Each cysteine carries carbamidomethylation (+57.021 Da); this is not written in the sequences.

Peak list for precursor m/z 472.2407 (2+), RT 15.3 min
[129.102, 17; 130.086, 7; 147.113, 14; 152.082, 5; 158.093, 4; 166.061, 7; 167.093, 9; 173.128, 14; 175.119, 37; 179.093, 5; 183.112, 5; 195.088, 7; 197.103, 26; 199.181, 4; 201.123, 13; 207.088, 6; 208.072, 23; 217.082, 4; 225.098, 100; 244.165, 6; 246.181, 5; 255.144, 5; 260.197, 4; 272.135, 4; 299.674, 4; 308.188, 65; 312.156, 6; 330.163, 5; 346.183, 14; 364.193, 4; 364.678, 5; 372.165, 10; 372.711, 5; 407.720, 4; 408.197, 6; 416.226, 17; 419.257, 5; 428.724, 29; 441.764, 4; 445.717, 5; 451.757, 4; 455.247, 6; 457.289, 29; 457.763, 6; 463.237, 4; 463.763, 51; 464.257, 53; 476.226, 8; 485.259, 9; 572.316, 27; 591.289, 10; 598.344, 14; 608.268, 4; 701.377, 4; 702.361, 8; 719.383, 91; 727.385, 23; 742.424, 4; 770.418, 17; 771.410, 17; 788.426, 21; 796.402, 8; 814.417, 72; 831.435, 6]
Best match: SHFDGRPK - near certain
Formula: C41H62N14O12
Precursor error: -0.3 ppm
Share of listed intensity explained: 38%
Cleavages seen: 6 of 7
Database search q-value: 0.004
Protein match: Matrix metallopeptidase 30 (mmp30, A0A8C4EDA1)
Protein positions: 103-110
Observed mass: 942.467 Da
Cleavage: one end was not made by the enzyme
Stretches of unproven order: G5-R6
Matched peaks: y1 at 147.113 | y2 at 244.165 | y4 at 457.289 | y5 at 572.316 | y6 at 719.383 | y7 2+ at 428.724 | b2 at 225.098 | b3 at 372.165 | y1-H2O at 129.102 | y1-NH3 at 130.086 | y6-H2O at 701.377 | y6-NH3 at 702.361 | b2-H2O at 207.088 | a2 at 197.103 | precursor-H2O 2+ at 463.237 | internal-FDGR at 476.226

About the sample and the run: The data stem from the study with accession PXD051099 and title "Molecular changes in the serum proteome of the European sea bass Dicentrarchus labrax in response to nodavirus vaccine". Sample from Dicentrarchus labrax. Sample conditions: material: blood serum. Digestion: trypsin. Source instrument: Orbitrap Exploris 480.